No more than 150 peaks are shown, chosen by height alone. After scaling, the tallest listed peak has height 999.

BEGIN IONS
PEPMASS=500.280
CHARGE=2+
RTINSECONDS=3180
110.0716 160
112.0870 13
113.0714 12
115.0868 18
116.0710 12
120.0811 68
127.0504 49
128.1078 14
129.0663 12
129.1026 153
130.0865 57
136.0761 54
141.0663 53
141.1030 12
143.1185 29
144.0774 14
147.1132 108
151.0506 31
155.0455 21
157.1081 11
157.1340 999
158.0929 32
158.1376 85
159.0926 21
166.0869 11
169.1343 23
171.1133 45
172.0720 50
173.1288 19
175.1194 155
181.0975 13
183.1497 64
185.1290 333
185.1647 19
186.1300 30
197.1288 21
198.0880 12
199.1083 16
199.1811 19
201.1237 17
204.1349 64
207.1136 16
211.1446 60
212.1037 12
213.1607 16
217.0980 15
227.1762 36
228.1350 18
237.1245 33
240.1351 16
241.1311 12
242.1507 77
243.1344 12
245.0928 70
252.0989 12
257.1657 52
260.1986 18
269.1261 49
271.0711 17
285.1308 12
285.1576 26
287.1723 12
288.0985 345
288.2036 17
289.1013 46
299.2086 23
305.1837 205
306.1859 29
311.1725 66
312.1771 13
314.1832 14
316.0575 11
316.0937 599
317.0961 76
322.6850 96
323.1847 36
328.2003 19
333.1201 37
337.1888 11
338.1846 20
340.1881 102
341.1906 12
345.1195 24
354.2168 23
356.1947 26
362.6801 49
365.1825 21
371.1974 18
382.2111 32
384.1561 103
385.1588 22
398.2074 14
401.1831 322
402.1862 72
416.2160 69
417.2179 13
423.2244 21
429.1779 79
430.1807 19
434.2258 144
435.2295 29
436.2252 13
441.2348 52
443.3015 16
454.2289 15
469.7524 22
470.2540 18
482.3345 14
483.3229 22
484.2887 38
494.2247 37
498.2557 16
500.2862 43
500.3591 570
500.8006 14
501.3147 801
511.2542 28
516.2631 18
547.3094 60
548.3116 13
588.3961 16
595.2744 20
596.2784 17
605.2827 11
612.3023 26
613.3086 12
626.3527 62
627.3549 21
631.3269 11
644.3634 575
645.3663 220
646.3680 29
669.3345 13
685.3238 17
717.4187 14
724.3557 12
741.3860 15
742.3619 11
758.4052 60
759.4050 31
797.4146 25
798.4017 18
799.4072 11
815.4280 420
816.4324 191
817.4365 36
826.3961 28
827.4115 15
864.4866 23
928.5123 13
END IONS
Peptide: ALGNPLETGK
P(correct): 99%
Also possible: nothing close
Monoisotopic mass: 998.5397 Da | Backbone bonds with an ion: 9 of 9 | Protein match: CSD domain-containing protein (A0A8R1WNZ1) | Protein's organism: Bombyx mori
Explained peaks:
129.1026,y1-H2O
130.0865,y1-NH3
143.1185,int. LG-CO
144.0774,int. GN-CO
147.1132,y1
157.1340,a2
158.1376,a2 isotope
171.1133,int. LG
172.0720,int. GN
183.1497,int. PL-CO
185.1290,b2
186.1300,b2 isotope
204.1349,y2
211.1446,int. PL
212.1037,int. NP
242.1507,b3
243.1344,int. LE
269.1261,int. GNP
285.1576,int. LGN
287.1723,y3-H2O
305.1837,y3
306.1859,y3 isotope
322.6850,y6^2
323.1847,y6^2 isotope
328.2003,a4
338.1846,b4-H2O
340.1881,int. PLE
341.1906,int. PLE isotope
356.1947,b4
371.1974,y7-NH3^2
382.2111,int. LGNP
416.2160,y4-H2O
417.2179,y4-H2O isotope
434.2258,y4
435.2295,y4 isotope
436.2252,b5-NH3
441.2348,int. PLET
454.2289,int. NPLE
498.2557,int. PLETG
547.3094,y5
548.3116,y5 isotope
626.3527,y6-H2O
627.3549,y6-H2O isotope
644.3634,y6
645.3663,y6 isotope
646.3680,y6 2nd isotope
741.3860,y7-NH3
758.4052,y7
759.4050,y7 isotope
797.4146,y8-H2O
798.4017,y8-NH3
799.4072,y8-NH3 isotope
815.4280,y8
816.4324,y8 isotope
817.4365,y8 2nd isotope
928.5123,y9

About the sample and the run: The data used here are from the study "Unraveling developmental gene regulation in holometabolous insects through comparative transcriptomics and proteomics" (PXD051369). Derived from Bombyx mori. Proteolysis: trypsin. The fragmentation method was HCD, and the measurements were made on Orbitrap Exploris 480.